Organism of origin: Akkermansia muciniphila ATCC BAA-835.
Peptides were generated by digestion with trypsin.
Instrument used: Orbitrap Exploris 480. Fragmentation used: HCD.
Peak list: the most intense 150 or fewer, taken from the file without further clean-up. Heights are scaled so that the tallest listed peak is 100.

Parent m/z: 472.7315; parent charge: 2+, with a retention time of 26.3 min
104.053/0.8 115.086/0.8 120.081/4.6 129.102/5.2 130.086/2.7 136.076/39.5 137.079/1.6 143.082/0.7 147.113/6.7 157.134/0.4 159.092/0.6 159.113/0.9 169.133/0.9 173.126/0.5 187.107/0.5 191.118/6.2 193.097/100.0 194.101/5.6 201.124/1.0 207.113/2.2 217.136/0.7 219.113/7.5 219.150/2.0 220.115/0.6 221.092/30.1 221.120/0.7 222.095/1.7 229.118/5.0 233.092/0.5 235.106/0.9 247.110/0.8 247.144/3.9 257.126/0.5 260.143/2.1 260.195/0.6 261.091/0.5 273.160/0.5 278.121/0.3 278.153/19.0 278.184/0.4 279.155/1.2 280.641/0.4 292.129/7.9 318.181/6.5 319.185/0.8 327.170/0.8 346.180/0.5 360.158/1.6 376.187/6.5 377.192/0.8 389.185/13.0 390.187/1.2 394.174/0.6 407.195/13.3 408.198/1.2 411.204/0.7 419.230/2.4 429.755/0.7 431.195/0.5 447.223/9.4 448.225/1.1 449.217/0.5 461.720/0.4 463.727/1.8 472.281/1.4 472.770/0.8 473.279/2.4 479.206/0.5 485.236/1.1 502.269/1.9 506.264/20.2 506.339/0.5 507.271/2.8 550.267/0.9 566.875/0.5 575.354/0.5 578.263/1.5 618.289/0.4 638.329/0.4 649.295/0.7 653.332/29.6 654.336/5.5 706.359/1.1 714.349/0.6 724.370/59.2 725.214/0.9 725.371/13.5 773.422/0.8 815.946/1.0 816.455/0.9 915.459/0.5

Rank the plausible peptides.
{"GYAFVEMK": 0.99}

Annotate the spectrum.
104.053 is Imm-M, 120.081 is Imm-F, 129.102 is y1-H2O, 130.086 is y1-NH3, 136.076 is Imm-Y, 137.079 is Imm-Y M+1, 147.113 is y1, 191.118 is internal AF-CO, 193.097 is a2, 194.101 is a2 M+1, 201.124 is internal VE-CO, 207.113 is internal YA-CO, 219.113 is internal AF, 219.150 is internal FV-CO, 220.115 is internal AF M+1, 221.092 is b2, 222.095 is b2 M+1, 229.118 is internal VE, 235.106 is internal YA, 247.144 is internal FV, 260.143 is y2-H2O, 261.091 is internal EM, 278.153 is y2, 279.155 is y2 M+1, 292.129 is b3, 318.181 is internal AFV, 319.185 is internal AFV M+1, 327.170 is y5 2+, 360.158 is internal VEM, 376.187 is internal FVE, 377.192 is internal FVE M+1, 389.185 is y3-H2O, 390.187 is y3-H2O M+1, 407.195 is y3, 408.198 is y3 M+1, 447.223 is internal AFVE, 448.225 is internal AFVE M+1, 463.727 is p-H2O 2+, 506.264 is y4, 507.271 is y4 M+1, 649.295 is b6-H2O, 653.332 is y5, 654.336 is y5 M+1, 706.359 is y6-H2O, 724.370 is y6, 725.371 is y6 M+1

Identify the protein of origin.
RNP-1 like RNA-binding protein (Amuc_0967, B2UQR4), residues 141 to 148.

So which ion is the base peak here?
The peak at m/z 193.097 is a2: the first 2 residues (GY), charge 1+, minus CO.

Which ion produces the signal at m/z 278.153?
The m/z 278.153 peak is y2, meaning the last 2 residues (MK), charge 1+.

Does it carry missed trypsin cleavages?
None.